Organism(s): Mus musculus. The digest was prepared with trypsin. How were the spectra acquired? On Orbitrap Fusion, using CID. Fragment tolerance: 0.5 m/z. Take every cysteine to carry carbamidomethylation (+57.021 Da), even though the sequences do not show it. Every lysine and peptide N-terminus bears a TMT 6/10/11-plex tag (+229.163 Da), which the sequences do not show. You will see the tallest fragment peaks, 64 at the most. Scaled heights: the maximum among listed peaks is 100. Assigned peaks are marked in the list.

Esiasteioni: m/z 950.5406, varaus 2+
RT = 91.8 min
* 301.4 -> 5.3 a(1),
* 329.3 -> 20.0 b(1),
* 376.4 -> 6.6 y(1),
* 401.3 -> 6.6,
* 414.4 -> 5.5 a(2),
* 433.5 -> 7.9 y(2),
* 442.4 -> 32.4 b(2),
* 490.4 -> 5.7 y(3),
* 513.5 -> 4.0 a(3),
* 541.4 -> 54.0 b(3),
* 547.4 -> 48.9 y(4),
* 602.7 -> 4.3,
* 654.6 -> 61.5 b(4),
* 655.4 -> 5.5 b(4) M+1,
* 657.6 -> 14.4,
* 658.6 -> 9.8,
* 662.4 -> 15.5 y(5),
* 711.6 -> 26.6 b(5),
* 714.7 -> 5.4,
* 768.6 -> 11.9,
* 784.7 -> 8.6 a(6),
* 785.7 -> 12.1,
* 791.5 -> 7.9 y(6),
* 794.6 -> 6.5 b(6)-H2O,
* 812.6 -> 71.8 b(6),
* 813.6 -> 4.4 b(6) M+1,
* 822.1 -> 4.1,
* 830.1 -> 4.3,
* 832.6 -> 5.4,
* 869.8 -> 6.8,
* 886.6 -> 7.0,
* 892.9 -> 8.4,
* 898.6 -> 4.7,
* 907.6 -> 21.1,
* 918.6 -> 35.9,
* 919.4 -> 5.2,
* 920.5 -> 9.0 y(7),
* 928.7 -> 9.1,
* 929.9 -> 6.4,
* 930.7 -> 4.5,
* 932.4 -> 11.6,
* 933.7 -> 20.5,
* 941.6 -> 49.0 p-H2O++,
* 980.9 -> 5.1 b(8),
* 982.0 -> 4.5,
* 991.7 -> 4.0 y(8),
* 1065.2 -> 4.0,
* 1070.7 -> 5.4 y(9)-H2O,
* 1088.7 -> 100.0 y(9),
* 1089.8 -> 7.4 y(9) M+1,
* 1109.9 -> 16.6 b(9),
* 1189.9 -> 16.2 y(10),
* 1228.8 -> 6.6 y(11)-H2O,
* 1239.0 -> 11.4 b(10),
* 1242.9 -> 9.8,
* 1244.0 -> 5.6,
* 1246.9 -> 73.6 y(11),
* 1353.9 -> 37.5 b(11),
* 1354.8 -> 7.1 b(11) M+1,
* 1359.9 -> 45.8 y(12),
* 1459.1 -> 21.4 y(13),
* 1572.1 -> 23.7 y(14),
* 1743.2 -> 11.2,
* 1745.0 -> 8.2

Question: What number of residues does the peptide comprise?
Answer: The peptide is 15 residues long.

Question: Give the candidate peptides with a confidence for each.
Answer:
1) VIVLGTPAEEDGGGK (99%)

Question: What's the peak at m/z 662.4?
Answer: Peak at m/z 662.4, assigned y(5): the last 5 residues (DGGGK), charge 1+.

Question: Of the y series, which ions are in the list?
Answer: y1, y2, y3, y4, y5, y6, y7, y8, y9, y10, y11, y12, y13 and y14.

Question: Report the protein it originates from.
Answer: Xaa-Arg dipeptidase (Pm20d2, A3KG59), residues 151 to 165.